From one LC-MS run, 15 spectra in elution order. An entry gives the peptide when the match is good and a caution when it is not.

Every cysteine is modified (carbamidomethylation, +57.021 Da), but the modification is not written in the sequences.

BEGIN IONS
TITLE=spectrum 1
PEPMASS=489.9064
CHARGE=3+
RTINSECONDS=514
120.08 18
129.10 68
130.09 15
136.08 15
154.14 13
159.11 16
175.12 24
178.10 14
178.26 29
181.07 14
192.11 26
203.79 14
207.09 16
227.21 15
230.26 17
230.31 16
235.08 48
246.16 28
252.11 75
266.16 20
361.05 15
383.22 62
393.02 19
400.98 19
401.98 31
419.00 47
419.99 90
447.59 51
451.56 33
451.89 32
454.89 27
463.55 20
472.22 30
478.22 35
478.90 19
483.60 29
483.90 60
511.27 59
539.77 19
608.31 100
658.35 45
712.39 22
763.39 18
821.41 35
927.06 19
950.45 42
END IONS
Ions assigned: 175.12 = y1 +R, 246.16 = y2 +A, 383.22 = y3 +H, 192.11 = y3 2+, 511.27 = y4 +Q, 658.35 = y5 +F, 821.41 = y6 +Y, 950.45 = y7 +E, 539.77 = y8 2+ +K, 608.31 = y9 2+ +H, 252.11 = b2 +NH, 235.08 = b2-NH3, 483.90 = p-NH3 3+, 266.16 = internal HK, 120.08 = immonium F, 136.08 = immonium Y
Candidate peptides:
1) NHHKEYFQHAR isolated at M+1 | 99%

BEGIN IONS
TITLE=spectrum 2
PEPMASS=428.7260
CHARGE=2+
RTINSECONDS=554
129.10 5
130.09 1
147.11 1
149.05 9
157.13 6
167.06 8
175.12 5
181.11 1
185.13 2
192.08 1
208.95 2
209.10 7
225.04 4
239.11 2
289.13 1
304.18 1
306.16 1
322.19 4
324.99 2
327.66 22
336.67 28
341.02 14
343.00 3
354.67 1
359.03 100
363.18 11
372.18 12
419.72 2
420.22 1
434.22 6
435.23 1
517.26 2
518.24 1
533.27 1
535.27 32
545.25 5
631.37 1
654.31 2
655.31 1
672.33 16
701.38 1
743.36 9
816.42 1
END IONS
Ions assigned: 175.12 = y1 +R, 306.16 = y2 +M, 434.22 = y3 +Q, 535.27 = y4 +T, 672.33 = y5 +H, 336.67 = y5 2+, 743.36 = y6 +A, 372.18 = y6 2+, 185.13 = b2 +IA, 322.19 = b3 +H, 289.13 = y2-NH3, 517.26 = y4-H2O, 518.24 = y4-NH3, 654.31 = y5-H2O, 327.66 = y5-H2O 2+, 363.18 = y6-H2O 2+, 304.18 = b3-H2O, 157.13 = a2, 419.72 = p-H2O 2+, 420.22 = p-NH3 2+, 181.11 = internal AH-CO, 209.10 = internal AH, 239.11 = internal HT
Candidate peptides:
1) IAHTQMR | 99%

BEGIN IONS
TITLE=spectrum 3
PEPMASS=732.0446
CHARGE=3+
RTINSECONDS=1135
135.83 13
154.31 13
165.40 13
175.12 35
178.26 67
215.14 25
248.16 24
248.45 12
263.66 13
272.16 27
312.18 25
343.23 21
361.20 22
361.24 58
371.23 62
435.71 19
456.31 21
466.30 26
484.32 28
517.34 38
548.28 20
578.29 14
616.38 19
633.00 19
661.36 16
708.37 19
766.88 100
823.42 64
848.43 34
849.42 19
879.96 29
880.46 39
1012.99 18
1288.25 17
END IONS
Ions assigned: 175.12 = y1 +R, 312.18 = y2 +H, 766.88 = y13 2+, 823.42 = y14 2+ +I, 879.96 = y15 2+ +I, 548.28 = b5, 661.36 = b6 +I, 880.46 = y15 2+ isotope
Candidate peptides:
1) APEHIIPQPTQTDRAPEHR isolated at M+1 | 90%

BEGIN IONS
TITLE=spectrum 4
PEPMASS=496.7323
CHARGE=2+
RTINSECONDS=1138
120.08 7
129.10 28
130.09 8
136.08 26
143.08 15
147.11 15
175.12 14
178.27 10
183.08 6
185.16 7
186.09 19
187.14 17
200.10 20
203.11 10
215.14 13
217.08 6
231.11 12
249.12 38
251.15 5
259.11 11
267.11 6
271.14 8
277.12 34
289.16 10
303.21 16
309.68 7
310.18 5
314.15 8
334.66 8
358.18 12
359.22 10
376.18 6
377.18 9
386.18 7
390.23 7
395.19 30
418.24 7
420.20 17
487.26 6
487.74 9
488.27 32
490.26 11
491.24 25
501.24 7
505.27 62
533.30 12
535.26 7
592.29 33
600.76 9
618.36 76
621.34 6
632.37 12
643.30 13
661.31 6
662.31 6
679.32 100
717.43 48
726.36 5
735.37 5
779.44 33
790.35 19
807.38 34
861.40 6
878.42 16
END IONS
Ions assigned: 175.12 = y1 +R, 289.16 = y2 +N, 420.20 = y3 +M, 491.24 = y4 +A, 592.29 = y5 +T, 679.32 = y6 +S, 807.38 = y7 +Q, 878.42 = y8 +A, 186.09 = b2 +(+43.01)-AA, 314.15 = b3 +Q, 661.31 = y6-H2O, 790.35 = y7-NH3, 395.19 = y7-H2O 2+
Candidate peptides:
1) (+43.01)-AAQSTAMNR | 85%
2) none of these | 15%

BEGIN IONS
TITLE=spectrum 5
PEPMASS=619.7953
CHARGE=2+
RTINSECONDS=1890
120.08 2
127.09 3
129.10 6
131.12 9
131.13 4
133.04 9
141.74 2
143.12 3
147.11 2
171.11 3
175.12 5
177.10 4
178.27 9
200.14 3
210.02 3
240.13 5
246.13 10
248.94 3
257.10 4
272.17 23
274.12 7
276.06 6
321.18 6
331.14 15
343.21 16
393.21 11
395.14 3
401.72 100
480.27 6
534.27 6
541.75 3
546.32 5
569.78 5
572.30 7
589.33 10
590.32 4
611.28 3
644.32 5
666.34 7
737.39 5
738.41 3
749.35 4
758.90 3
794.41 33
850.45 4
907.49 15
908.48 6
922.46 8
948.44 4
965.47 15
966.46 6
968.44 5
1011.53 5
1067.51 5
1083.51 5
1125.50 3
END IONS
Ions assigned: 147.11 = y1 +K, 321.18 = y3 +SS, 589.33 = y5 +PK(+43.01), 850.45 = y7 +FN, 965.47 = y8 +D, 1125.50 = y9 +C, 274.12 = b2 +LC, 129.10 = y1-H2O, 572.30 = y5-NH3, 948.44 = y8-NH3, 246.13 = a2, 611.28 = p-NH3 2+, 120.08 = immonium F, 133.04 = immonium C(cam)
Candidate peptides:
1) LCDFNPK(+43.01)SSK | 90%

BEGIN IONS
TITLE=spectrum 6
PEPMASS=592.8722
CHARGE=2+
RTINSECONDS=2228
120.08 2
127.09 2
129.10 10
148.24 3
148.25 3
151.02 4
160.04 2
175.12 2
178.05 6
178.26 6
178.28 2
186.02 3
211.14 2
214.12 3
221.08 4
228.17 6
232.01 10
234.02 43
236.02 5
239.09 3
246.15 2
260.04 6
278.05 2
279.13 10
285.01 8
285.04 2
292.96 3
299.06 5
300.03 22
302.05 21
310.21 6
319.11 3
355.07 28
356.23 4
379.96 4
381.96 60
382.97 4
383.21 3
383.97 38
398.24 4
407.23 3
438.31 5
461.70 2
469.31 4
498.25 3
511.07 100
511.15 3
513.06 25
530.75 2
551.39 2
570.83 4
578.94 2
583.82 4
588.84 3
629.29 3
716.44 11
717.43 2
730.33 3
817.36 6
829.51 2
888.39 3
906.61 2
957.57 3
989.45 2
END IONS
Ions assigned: 279.13 = y2 +PY, 407.23 = y3 +K, 716.44 = y6 +PLV, 829.51 = y7 +L, 957.57 = y8 +Q, 228.17 = b2 +VK, 356.23 = b3 +Q, 469.31 = b4 +L, 906.61 = b8, 211.14 = b2-NH3
Candidate peptides:
1) VKQLPLVKPY | 40%
2) none of these | 60%

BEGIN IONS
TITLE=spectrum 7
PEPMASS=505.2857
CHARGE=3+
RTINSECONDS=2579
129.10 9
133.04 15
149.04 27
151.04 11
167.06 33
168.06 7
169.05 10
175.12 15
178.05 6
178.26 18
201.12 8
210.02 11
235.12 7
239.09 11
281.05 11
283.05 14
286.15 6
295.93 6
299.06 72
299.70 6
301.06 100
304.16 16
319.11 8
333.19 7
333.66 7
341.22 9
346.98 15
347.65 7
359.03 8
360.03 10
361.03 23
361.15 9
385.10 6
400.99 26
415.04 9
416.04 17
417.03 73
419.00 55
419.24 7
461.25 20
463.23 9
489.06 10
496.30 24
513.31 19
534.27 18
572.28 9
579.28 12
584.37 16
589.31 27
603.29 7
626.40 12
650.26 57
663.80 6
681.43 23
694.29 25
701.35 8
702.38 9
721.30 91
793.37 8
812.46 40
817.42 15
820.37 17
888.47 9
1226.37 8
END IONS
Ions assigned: 175.12 = y1 +R, 333.19 = y3 +GT, 461.25 = y4 +Q, 589.31 = y5 +Q, 702.38 = y6 +I, 817.42 = y7 +D, 888.47 = y8 +A, 513.31 = b5, 626.40 = b6 +L, 812.46 = b8 +AD, 572.28 = y5-NH3, 286.15 = y5-H2O 2+
Candidate peptides:
1) GR(+28.03)SALLADIQQGTR | 85%
2) none of these | 15%

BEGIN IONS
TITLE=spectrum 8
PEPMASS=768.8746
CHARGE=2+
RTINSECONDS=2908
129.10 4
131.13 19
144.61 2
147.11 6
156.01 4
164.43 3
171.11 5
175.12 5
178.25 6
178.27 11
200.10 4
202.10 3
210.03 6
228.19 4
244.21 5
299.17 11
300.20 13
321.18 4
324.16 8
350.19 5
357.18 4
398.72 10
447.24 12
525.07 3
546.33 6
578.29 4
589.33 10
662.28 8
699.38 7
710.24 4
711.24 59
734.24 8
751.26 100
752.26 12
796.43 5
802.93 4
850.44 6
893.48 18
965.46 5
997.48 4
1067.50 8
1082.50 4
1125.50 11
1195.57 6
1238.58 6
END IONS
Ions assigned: 147.11 = y1 +K, 321.18 = y3 +SS, 589.33 = y5 +PK(+43.01), 850.44 = y7 +FN, 965.46 = y8 +D, 1125.50 = y9 +C, 1238.58 = y10 +L, 171.11 = b2 +VA, 299.17 = b3 +Q, 129.10 = y1-H2O
Candidate peptides:
1) VAQLCDFNPK(+43.01)SSK | 40%
2) none of these | 60%

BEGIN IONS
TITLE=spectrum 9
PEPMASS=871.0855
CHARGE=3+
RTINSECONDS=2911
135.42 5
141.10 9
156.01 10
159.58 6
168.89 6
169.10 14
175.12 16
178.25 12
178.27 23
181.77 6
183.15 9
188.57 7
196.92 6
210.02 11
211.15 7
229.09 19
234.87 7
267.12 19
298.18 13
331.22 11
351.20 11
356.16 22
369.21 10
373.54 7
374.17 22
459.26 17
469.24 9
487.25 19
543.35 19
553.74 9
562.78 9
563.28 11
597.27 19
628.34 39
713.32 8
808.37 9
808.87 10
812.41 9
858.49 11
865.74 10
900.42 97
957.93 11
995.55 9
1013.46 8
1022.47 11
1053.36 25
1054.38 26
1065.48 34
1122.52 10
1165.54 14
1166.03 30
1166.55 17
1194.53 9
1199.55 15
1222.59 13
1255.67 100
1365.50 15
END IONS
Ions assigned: 175.12 = y1 +R, 331.22 = y2 +R, 597.27 = y11 2+, 808.37 = y15 2+, 900.42 = y17 2+ +PS, 957.93 = y18 2+ +D, 1065.48 = y20 2+ +SQ, 1165.54 = y22 2+ +SL, 169.10 = b2 +AP, 369.21 = b4 +IS, 812.41 = b8, 1013.46 = y19-NH3 2+, 351.20 = b4-H2O, 141.10 = a2, 298.18 = internal PIS, 808.87 = y15 2+ isotope, 1166.03 = y22 2+ isotope
Candidate peptides:
1) APISLSQDPSPPLN(+0.98)GSTTSCGPDRR | 85%
2) none of these | 15%

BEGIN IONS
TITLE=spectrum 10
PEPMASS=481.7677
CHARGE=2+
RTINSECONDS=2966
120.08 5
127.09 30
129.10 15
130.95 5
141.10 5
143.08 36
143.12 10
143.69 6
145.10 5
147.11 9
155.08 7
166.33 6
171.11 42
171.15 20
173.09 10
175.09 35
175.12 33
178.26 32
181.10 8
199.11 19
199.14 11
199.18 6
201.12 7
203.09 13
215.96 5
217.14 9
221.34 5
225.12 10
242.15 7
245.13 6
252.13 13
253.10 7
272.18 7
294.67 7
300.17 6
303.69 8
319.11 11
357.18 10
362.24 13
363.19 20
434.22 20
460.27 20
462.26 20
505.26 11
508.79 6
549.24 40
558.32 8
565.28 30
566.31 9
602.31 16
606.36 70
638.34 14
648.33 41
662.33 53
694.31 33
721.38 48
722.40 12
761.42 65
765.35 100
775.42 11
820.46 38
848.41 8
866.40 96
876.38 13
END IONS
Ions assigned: 147.11 = y1 +K, 362.24 = y3 +SK, 606.36 = y5 +PF, 303.69 = y5 2+, 721.38 = y6 +D, 820.46 = y7 +V, 143.08 = b1 +(+43.01)-V, 242.15 = b2 +V, 357.18 = b3 +D, 129.10 = y1-H2O, 294.67 = y5-H2O 2+, 120.08 = immonium F
Candidate peptides:
1) (+43.01)-VVDPFSKK | 85%
2) none of these | 15%

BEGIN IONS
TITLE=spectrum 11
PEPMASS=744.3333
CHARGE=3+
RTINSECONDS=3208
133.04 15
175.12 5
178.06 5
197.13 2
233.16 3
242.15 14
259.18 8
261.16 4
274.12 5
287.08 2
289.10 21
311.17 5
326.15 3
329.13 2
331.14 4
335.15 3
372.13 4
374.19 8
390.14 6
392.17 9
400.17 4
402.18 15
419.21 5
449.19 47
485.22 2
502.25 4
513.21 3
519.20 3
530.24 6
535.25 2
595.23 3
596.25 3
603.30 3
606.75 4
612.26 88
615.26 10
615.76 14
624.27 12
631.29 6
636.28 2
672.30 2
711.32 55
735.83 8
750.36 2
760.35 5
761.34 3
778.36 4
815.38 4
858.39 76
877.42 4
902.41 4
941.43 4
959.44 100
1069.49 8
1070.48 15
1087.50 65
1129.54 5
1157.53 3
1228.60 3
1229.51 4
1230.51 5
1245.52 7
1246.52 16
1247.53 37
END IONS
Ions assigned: nothing assigned
Candidate peptides: no confident match

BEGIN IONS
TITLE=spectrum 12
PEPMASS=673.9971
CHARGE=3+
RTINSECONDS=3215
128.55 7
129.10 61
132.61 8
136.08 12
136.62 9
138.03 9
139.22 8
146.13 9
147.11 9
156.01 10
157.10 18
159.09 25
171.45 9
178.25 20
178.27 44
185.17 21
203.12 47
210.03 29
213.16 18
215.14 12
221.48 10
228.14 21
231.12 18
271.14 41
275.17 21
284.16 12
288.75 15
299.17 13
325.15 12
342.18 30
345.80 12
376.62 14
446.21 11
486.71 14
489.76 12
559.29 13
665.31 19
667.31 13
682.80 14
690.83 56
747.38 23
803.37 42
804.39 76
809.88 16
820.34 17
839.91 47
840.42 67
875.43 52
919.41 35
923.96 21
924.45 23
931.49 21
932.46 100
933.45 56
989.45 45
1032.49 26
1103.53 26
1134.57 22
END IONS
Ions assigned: 489.76 = y8 2+, 690.83 = y12 2+, 747.38 = y13 2+ +I, 804.39 = y14 2+ +N, 839.91 = y15 2+ +A, 875.43 = y16 2+ +A, 932.46 = y17 2+ +N, 157.10 = b1 +(+43.01)-I, 271.14 = b2 +N, 342.18 = b3 +A, 325.15 = b3-NH3, 129.10 = a1, 299.17 = internal ANI, 840.42 = y15 2+ isotope
Candidate peptides:
1) (+43.01)-INAANIATDDERDKFAGR | 25%
2) none of these | 75%

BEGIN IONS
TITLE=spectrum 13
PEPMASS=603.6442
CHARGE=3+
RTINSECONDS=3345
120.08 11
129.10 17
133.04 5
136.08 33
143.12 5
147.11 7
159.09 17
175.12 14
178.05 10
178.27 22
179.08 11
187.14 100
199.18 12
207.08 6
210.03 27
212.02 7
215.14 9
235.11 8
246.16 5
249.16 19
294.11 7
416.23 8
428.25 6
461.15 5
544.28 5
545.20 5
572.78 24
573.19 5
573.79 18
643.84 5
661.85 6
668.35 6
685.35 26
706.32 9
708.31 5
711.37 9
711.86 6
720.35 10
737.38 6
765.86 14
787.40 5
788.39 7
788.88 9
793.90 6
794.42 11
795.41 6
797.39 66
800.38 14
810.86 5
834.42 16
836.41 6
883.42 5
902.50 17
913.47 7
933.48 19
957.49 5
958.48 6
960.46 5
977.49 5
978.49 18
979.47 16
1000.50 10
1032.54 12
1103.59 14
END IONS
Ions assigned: 175.12 = y1 +R, 706.32 = y5, 834.42 = y6 +K, 933.48 = y7 +V, 1032.54 = y8 +V, 1103.59 = y9 +A, 711.37 = y12 2+ +GNF, 797.39 = y14 2+ +GD, 215.14 = b2 +TI, 788.39 = y14-H2O 2+, 788.88 = y14-NH3 2+, 957.49 = b10-NH3, 187.14 = a2, 120.08 = immonium F, 133.04 = immonium C(cam), 958.48 = b10-NH3 isotope
Candidate peptides:
1) TIGDGNFAVVKECIER isolated at M+1 | 90%

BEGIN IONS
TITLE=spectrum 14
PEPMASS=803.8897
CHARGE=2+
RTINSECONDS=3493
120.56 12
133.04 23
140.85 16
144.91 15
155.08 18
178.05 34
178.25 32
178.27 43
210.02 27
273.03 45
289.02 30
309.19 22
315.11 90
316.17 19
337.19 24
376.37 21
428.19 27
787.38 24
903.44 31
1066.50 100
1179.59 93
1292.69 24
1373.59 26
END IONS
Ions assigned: 903.44 = y8, 1066.50 = y9 +Y, 1179.59 = y10 +I, 155.08 = b2 +GP, 315.11 = b3 +C, 428.19 = b4 +I, 133.04 = immonium C(cam)
Candidate peptides:
1) GPCIIYNEDN(+0.98)GIIK | 70%
2) GPCIIYN(+0.98)EDNGIIK | 15%
The fragments leave the site open.

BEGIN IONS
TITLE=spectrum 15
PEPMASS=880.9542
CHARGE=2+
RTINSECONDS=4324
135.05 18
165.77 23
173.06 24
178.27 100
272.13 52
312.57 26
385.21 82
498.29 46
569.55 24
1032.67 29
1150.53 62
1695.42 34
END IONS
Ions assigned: 1150.53 = y10, 173.06 = b1 +(+43.01)-E, 272.13 = b2 +V, 385.21 = b3 +L, 498.29 = b4 +L
Candidate peptides:
1) (+43.01)-EVLLLMSACKQPSNK | 40%
2) none of these | 60%

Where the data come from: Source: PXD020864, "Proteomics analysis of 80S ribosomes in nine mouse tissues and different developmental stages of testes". This one is from Mus musculus. Recorded for this sample: material: brain; time: adult; extract: 80S ribosome (monosome) proteins. The digest was prepared with trypsin. The peptide ions were fragmented by HCD; the mass spectrometer was Orbitrap Fusion Lumos.